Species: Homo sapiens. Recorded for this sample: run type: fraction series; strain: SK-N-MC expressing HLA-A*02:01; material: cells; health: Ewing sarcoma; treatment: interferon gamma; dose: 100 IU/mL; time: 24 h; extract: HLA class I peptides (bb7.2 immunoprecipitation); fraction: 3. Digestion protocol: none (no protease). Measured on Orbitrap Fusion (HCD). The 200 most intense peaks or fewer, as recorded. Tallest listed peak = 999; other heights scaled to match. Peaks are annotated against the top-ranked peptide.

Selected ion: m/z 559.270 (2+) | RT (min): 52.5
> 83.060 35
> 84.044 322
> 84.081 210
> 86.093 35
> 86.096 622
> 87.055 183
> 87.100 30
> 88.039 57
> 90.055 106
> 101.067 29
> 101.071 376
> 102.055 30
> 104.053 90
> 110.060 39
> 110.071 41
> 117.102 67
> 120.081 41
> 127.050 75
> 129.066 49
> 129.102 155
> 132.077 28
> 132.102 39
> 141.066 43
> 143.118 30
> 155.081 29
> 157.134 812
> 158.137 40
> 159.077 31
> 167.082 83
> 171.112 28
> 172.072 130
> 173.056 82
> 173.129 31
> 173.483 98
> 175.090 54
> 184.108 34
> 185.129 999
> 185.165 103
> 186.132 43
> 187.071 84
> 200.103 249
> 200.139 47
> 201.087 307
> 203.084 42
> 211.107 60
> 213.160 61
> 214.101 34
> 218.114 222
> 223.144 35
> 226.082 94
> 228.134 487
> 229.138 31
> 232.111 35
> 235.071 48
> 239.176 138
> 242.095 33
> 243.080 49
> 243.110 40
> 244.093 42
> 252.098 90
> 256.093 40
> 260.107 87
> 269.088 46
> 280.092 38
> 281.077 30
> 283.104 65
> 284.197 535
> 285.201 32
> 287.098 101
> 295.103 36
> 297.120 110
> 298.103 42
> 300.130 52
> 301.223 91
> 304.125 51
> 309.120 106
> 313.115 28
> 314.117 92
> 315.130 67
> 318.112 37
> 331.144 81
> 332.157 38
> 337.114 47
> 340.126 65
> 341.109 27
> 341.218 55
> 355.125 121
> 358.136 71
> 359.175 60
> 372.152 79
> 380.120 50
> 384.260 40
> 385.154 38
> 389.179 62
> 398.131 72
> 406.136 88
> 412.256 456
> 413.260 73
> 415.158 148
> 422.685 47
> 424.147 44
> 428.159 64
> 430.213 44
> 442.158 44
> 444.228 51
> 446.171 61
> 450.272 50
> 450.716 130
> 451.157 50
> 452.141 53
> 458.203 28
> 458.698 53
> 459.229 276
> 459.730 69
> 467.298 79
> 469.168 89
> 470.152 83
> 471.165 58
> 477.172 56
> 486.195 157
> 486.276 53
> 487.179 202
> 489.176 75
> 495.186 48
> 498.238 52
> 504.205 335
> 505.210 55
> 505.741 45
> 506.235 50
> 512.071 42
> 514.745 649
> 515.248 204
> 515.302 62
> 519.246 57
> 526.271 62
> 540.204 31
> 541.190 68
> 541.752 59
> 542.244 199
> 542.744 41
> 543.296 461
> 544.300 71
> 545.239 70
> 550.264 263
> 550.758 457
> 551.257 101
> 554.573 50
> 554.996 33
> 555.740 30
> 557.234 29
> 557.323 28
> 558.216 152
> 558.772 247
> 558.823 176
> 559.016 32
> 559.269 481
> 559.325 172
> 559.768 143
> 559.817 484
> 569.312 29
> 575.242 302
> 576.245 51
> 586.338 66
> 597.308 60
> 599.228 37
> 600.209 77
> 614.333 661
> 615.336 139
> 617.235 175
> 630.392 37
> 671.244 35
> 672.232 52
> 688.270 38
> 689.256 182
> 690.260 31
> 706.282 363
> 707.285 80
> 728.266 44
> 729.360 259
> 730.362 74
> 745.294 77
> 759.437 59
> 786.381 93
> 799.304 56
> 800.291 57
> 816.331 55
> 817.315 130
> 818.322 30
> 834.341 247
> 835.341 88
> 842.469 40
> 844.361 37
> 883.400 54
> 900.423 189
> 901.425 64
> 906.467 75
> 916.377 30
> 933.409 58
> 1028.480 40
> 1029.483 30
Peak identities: 84.044 -> imm(Q-NH3) | 86.096 -> imm(L/I) | 87.055 -> imm(N) | 87.100 -> imm(L/I) M+1 | 88.039 -> imm(D) | 90.055 -> y1 | 101.071 -> imm(Q) | 104.053 -> imm(M) | 157.134 -> a2 | 158.137 -> a2 M+1 | 159.077 -> internal-AD-CO | 172.072 -> internal-GN | 173.056 -> internal-DG | 175.090 -> internal-MA-CO | 185.129 -> b2 | 185.165 -> internal-LV-CO | 186.132 -> b2 M+1 | 187.071 -> internal-AD | 200.103 -> y2-H2O | 200.139 -> internal-VQ-CO | 201.087 -> y2-NH3 | 203.084 -> internal-MA | 213.160 -> internal-LV | 218.114 -> y2 | 228.134 -> internal-VQ | 229.138 -> internal-VQ M+1 | 232.111 -> internal-QM-CO | 243.110 -> internal-NQ | 244.093 -> internal-ADG | 260.107 -> internal-QM | 284.197 -> b3 | 285.201 -> b3 M+1 | 287.098 -> internal-DGN | 300.130 -> internal-GNQ | 315.130 -> y3-NH3 | 318.112 -> internal-MAD | 331.144 -> internal-QMA | 332.157 -> y3 | 341.218 -> internal-LVQ | 358.136 -> internal-ADGN | 359.175 -> internal-VQM | 372.152 -> y4-NH3 | 384.260 -> a4 | 389.179 -> y4 | 412.256 -> b4 | 413.260 -> b4 M+1 | 415.158 -> internal-DGNQ | 430.213 -> internal-VQMA | 446.171 -> internal-QMAD | 486.195 -> y5-H2O | 487.179 -> y5-NH3 | 504.205 -> y5 | 505.210 -> y5 M+1 | 515.302 -> a5 | 526.271 -> b5-NH3 | 543.296 -> b5 | 544.300 -> b5 M+1 | 550.264 -> parent-H2O^2 | 550.758 -> parent-NH3^2 | 551.257 -> parent-NH3^2 M+1 | 557.234 -> y6-H2O | 559.269 -> parent^2 | 559.768 -> parent^2 M+1 | 575.242 -> y6 | 576.245 -> y6 M+1 | 586.338 -> a6 | 597.308 -> b6-NH3 | 614.333 -> b6 | 615.336 -> b6 M+1 | 688.270 -> y7-H2O | 689.256 -> y7-NH3 | 690.260 -> y7-NH3 M+1 | 706.282 -> y7 | 707.285 -> y7 M+1 | 729.360 -> b7 | 730.362 -> b7 M+1 | 786.381 -> b8 | 816.331 -> y8-H2O | 817.315 -> y8-NH3 | 818.322 -> y8-NH3 M+1 | 834.341 -> y8 | 835.341 -> y8 M+1 | 883.400 -> b9-NH3 | 900.423 -> b9 | 901.425 -> b9 M+1 | 916.377 -> y9-NH3 | 933.409 -> y9 | 1028.480 -> b10 | 1029.483 -> b10 M+1
Putative peptide: ALVQMADGNQA - 99%
Molecular formula: C45H76N14O17S
Theoretical neutral mass: 1116.5234 Da
Explained intensity: 63%
Bonds covered: 9 of 10
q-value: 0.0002
Precursor neutral mass: 1116.525 Da
Order not shown by the fragments: A1-L2